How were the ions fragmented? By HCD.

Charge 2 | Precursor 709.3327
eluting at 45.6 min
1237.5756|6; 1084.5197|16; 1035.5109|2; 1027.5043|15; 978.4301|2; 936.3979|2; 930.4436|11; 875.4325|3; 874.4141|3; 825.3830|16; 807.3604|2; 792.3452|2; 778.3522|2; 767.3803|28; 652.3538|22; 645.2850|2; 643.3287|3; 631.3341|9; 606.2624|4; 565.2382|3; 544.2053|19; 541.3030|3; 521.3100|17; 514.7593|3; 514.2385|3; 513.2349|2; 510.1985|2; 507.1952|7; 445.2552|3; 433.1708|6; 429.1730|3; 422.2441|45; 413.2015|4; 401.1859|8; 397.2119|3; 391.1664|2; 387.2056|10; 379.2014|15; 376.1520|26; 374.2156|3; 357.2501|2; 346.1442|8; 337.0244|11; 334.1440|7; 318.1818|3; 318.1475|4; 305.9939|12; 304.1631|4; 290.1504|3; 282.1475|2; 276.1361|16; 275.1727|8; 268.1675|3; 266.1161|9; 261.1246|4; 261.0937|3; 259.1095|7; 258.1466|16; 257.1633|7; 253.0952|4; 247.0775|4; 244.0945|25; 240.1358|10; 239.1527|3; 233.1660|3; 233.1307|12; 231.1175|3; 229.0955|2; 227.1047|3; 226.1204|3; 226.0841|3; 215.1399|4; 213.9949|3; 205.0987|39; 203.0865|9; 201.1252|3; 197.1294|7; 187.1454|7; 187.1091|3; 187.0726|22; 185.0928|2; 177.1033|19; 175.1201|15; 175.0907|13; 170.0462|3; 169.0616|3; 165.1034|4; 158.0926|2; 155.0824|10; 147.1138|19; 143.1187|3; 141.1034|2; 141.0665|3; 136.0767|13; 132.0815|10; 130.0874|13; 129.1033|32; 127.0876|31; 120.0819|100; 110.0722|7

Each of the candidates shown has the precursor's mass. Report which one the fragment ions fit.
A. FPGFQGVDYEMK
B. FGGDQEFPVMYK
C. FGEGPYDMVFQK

C, that is, FGEGPYDMVFQK.

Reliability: 99%
Interpreted peaks: Imm-F 120.0819, y3 422.2441, b2 205.0987, y1-H2O 129.1033, GP-CO internal 127.0876, y6 767.3803, PYD internal 376.1520, GEG internal 244.0945, y5 652.3538, GE internal 187.0726, y1 147.1138, a2 177.1033, y4 521.3100, y2-NH3 258.1466, FQ internal 276.1361, y9 1084.5197, y8 1027.5043, y1-NH3 130.0874, Imm-Y 136.0767, PY-CO internal 233.1307, y7 930.4436, GP internal 155.0824, y2 275.1727, DMV internal 346.1442, b3 334.1440, y2-H2O 257.1633, PYDM internal 507.1952, GPY internal 318.1475, PY internal 261.1246, DM internal 247.0775, PYDMV internal 606.2624, MV internal 231.1175, GE-H2O internal 169.0616, GEG-H2O internal 226.0841, b4 391.1664